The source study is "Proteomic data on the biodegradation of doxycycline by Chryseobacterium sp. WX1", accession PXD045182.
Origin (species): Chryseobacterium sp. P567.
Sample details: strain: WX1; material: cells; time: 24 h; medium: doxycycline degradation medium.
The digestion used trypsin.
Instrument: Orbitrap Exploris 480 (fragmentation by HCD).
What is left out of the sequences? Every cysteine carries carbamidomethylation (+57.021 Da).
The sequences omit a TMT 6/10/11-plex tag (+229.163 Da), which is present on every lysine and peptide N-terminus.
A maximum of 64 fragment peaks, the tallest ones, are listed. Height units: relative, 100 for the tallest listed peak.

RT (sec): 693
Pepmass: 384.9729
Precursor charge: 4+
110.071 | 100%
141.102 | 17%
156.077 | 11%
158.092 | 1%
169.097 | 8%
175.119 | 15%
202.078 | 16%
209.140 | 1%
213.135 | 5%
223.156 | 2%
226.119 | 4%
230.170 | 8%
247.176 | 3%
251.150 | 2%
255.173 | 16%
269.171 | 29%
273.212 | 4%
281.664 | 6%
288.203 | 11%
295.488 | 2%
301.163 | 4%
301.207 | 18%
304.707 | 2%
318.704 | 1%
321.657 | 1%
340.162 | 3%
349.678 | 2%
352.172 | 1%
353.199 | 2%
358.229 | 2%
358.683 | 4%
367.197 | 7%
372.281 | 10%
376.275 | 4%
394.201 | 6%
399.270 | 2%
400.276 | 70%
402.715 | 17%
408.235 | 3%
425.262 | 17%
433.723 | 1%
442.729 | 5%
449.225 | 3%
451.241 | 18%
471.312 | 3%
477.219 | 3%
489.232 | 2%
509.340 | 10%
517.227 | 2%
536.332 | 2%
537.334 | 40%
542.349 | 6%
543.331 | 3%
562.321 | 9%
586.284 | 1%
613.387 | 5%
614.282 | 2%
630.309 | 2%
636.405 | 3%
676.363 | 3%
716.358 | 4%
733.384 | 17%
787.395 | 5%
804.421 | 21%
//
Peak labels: 110.071 -> immonium H, 141.102 -> int PA-CO, 158.092 -> y1-NH3, 169.097 -> int PA, 175.119 -> y1, 213.135 -> y3 2+, 223.156 -> int HI-CO, 226.119 -> int PAG, 230.170 -> tag ion, 251.150 -> int HI, 269.171 -> b3 2+, 273.212 -> a1, 281.664 -> y4 2+, 288.203 -> y2, 301.163 -> y8 3+, 301.207 -> b1, 318.704 -> b4 2+, 340.162 -> int PAGN, 358.229 -> b5-H2O 2+, 358.683 -> y6-NH3 2+, 367.197 -> y6 2+, 372.281 -> a2, 394.201 -> y7-NH3 2+, 400.276 -> b2, 402.715 -> y7 2+, 408.235 -> y3-NH3, 425.262 -> y3, 442.729 -> y8-NH3 2+, 451.241 -> y8 2+, 477.219 -> int PAGNH, 509.340 -> a3, 537.334 -> b3, 562.321 -> y4, 614.282 -> int PAGNHH, 636.405 -> b4, 676.363 -> y5, 716.358 -> y6-NH3, 733.384 -> y6, 787.395 -> y7-NH3, 804.421 -> y7
Ranked matches:
1) AVHVPAGNHHIR [high]
Chemical formula: C65[13C]4H110N23[15N]O16
Calculated monoisotopic mass: 1535.8636 Da
Error: -0.7 ppm
Explained intensity: 85%
Bond coverage: 11 of 11
Source protein: YfhO family protein (EU348_03905, A0A411DJ04)
Observed mass: 1535.862 Da